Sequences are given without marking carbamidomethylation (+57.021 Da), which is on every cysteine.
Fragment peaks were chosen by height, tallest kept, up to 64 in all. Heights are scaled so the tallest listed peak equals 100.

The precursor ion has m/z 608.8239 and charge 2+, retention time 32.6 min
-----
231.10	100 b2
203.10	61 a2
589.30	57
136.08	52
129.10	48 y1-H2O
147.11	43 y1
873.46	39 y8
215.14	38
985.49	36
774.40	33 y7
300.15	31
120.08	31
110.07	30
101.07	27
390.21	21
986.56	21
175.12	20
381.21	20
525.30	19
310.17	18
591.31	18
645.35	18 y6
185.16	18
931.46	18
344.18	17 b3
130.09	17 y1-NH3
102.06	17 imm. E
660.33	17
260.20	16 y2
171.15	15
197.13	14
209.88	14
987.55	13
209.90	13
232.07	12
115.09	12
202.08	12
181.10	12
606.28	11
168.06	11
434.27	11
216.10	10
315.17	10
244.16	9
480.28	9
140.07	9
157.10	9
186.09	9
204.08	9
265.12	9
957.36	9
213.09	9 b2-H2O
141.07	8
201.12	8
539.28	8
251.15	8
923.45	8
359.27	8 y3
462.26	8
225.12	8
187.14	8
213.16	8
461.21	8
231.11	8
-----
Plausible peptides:
* TEIVENGDVIK: 99%
Molecular formula: C52H89N13O20 | Error: -1.2 ppm | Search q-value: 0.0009 | From protein: Microtubule-associated protein 1B-like (LOC116297751, A0A6P8IAZ9) | Residues: 77-87 | Neutral mass: 1215.633 Da | Residues the ladder does not order: T1-E2, N6-D8

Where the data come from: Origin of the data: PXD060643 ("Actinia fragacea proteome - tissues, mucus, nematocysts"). This one is from Actinia fragacea. Recorded for this sample: extract: SDT buffer protein extract, trypsin digest. Protein cleavage by trypsin. MS used: Q Exactive HF.